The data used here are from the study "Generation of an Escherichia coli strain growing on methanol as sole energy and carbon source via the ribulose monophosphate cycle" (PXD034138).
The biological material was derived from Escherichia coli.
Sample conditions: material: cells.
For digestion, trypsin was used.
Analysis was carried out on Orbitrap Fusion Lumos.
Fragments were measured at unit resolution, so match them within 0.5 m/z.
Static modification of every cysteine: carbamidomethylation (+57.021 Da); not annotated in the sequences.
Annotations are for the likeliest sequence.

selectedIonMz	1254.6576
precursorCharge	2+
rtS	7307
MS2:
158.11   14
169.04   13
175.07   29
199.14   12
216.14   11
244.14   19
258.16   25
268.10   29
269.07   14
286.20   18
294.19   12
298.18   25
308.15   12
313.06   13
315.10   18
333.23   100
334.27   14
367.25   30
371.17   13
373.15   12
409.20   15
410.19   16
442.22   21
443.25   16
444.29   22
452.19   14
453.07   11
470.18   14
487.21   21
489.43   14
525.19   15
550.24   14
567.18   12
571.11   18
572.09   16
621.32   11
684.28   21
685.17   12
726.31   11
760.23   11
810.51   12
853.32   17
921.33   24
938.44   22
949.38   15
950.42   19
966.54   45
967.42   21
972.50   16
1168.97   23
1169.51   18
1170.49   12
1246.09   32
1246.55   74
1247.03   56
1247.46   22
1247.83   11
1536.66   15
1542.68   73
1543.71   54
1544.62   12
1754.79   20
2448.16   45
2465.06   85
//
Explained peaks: {"175.07": "y1", "333.23": "y3", "760.23": "y7", "972.50": "y9", "1542.68": "y14", "1754.79": "y16", "487.21": "b4", "853.32": "b8", "966.54": "b9", "1536.66": "b14", "158.11": "y1-NH3", "244.14": "y2-H2O", "315.10": "y3-H2O", "313.06": "b3-H2O", "470.18": "b4-NH3", "567.18": "b5-NH3", "949.38": "b9-NH3", "726.31": "a7", "938.44": "a9", "1246.09": "parent-H2O++", "1246.55": "parent-NH3++", "967.42": "b9 13C", "1543.71": "y14 13C"}
Best candidate: [Carbamyl]-EGTRPAVVIPTNEELVIAQDASR (prob. 0.35)